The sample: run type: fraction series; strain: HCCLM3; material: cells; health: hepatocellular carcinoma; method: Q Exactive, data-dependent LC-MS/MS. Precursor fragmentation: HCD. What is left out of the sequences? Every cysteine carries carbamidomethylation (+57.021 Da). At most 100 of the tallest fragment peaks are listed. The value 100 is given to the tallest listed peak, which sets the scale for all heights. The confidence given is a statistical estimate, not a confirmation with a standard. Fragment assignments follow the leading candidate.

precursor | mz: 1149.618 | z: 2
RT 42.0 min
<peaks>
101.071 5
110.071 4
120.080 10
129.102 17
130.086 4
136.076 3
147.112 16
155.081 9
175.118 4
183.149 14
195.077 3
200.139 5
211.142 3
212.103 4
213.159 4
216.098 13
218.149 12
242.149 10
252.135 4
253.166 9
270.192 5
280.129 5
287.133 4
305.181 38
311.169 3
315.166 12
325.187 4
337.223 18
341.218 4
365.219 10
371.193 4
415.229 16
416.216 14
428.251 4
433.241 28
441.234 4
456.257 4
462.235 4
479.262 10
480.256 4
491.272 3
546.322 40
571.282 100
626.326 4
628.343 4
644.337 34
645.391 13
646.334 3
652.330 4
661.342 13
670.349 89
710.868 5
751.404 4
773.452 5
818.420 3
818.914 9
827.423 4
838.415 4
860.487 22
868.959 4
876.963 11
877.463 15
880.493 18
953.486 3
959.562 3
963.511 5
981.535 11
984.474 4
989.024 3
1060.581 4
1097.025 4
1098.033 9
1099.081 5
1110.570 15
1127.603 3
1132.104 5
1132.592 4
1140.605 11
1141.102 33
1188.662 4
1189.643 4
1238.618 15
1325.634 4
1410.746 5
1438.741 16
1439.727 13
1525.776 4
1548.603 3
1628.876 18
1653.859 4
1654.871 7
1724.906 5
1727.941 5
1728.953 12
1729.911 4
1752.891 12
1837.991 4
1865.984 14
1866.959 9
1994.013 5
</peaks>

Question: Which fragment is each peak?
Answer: 147.112 is y(1) | 218.149 is y(2) | 305.181 is y(3) | 433.241 is y(4) | 546.322 is y(5) | 645.391 is y(6) | 773.452 is y(7) | 860.487 is y(8) | 959.562 is y(9) | 1060.581 is y(10) | 1188.662 is y(11) | 1628.876 is y(15) | 1727.941 is y(16) | 270.192 is b(2) | 456.257 is b(4) | 571.282 is b(5) | 670.349 is b(6) | 880.493 is b(8) | 981.535 is b(9) | 1110.570 is b(10) | 1238.618 is b(11) | 1438.741 is b(13) | 1525.776 is b(14) | 1653.859 is b(15) | 827.423 is b(15)++ | 1752.891 is b(16) | 876.963 is b(16)++ | 1865.984 is b(17) | 129.102 is y(1)-H2O | 130.086 is y(1)-NH3 | 200.139 is y(2)-H2O | 415.229 is y(4)-H2O | 416.216 is y(4)-NH3 | 253.166 is b(2)-NH3 | 652.330 is b(6)-H2O | 963.511 is b(9)-H2O | 661.342 is b(12)-H2O++ | 710.868 is b(13)-H2O++ | 818.420 is b(15)-H2O++ | 818.914 is b(15)-NH3++ | 989.024 is b(18)-NH3++ | 1410.746 is a(13) | 1724.906 is a(16) | 1837.991 is a(17) | 1140.605 is precursor-H2O++ | 1141.102 is precursor-NH3++ | 183.149 is internal PL-CO | 211.142 is internal PL | 213.159 is internal VL | 216.098 is internal SQ | 242.149 is internal LQ | 287.133 is internal QSA | 315.166 is internal VSQ | 341.218 is internal QVL | 428.251 is internal SQVL | 441.234 is internal PLTE | 101.071 is imm. Q | 877.463 is b(16)++ iso1 | 1654.871 is b(15) iso1

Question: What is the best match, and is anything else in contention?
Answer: LRGEDVPLTEQTVSQVLQSAK
Posterior probability: 99%

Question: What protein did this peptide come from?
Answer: Coatomer subunit zeta-1 (COPZ1, P61923), residues 148 to 168.

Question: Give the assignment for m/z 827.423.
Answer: mz=827.423; ion=b(15)++; description=the first 15 residues (LRGEDVPLTEQTVSQ), charge 2+

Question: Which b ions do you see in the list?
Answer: b2, b4, b5, b6, b8, b9, b10, b11, b13, b14, b15, b16 and b17.